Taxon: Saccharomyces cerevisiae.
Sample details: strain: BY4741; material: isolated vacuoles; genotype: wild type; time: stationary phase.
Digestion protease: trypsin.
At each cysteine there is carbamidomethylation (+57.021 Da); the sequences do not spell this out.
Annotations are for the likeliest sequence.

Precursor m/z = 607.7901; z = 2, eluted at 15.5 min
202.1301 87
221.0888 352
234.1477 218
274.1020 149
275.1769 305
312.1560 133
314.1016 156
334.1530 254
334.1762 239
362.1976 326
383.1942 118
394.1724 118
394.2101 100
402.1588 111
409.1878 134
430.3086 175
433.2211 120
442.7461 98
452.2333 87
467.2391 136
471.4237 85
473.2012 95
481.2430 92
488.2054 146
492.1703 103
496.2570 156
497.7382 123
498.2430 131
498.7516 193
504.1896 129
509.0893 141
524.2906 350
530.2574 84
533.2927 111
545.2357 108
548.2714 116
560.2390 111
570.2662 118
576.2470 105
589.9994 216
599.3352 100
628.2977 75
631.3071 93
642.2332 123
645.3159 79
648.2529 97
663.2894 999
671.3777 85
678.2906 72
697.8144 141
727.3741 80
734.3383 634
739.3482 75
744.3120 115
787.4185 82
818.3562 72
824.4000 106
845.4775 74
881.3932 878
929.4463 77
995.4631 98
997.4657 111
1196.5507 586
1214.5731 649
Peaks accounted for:
| m/z | ion |
|---|---|
| 234.1477 | y2 +SK |
| 362.1976 | y4 +GA |
| 548.2714 | y6 +AD |
| 663.2894 | y7 +D |
| 734.3383 | y8 +A |
| 881.3932 | y9 +F |
| 497.7382 | y10 2+ +L |
| 221.0888 | b2 +YG |
| 334.1762 | b3 +L |
| 481.2430 | b4 +F |
| 530.2574 | y6-H2O |
| 498.2430 | y10 2+ M+1 |
First choice: YGLFADADGASK 99%
Mods: none; Monoisotopic mass: 1213.5615 Da; Precursor mass error: +3.4 ppm; Share of listed intensity explained: 36%; Cleavages seen: 7 of 11; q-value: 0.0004; Species: Saccharomyces cerevisiae; Measured neutral mass: 1213.566 Da; Order not fixed by the main ion series: Y1-G2, A7-D8, G9-A10, S11-K12